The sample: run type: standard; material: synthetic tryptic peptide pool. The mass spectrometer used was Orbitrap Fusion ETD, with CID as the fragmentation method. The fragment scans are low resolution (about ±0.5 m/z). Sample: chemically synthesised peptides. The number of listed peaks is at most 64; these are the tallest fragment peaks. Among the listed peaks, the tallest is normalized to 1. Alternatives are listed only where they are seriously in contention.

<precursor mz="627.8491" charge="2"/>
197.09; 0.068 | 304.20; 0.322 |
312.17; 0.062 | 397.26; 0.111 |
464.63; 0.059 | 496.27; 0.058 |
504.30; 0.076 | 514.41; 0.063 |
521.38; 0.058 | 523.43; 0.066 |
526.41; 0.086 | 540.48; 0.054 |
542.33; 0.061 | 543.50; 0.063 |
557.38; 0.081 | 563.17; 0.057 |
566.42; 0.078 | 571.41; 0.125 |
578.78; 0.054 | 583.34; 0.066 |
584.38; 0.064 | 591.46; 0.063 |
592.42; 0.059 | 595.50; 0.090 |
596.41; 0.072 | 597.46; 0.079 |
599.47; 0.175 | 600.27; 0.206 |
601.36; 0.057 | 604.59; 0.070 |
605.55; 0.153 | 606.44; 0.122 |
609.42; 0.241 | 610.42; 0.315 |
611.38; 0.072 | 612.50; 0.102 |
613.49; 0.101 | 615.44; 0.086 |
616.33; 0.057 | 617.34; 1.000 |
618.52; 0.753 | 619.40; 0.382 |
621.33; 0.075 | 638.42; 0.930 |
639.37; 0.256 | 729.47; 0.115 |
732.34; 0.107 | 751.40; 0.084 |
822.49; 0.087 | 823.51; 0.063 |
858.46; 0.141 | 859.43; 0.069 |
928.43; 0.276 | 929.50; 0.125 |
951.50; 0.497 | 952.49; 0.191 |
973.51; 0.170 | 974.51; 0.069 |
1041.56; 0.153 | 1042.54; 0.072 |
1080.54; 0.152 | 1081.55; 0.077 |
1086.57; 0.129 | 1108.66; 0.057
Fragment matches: 304.20: y2 +ER, 504.30: y4 +AE, 617.34: y5 +L, 732.34: y6 +D, 928.43: y8 +PV, 1041.56: y9 +L, 521.38: y9(2+), 599.47: y10(2+) +R, 523.43: b5, 638.42: b6 +D, 751.40: b7 +L, 822.49: b8 +A, 951.50: b9 +E, 1080.54: b10 +E, 600.27: y5-NH3, 197.09: b2-NH3, 621.33: b6-NH3, 601.36: y5-NH3+i, 639.37: b6+i, 929.50: y8+i, 952.49: b9+i, 1042.54: y9+i, 1081.55: b10+i
Putative peptide: GRLPVDLAEER [probable, 90%]
Mods: none
Chemical formula: C53H91N17O18
Theoretical neutral mass: 1253.6728 Da
Error: +8.6 ppm
Cleavages seen: 9 of 10
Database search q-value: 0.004
Precursor neutral mass: 1253.684 Da
Specificity: one end was not made by the enzyme
Order not shown by the fragments: P4-V5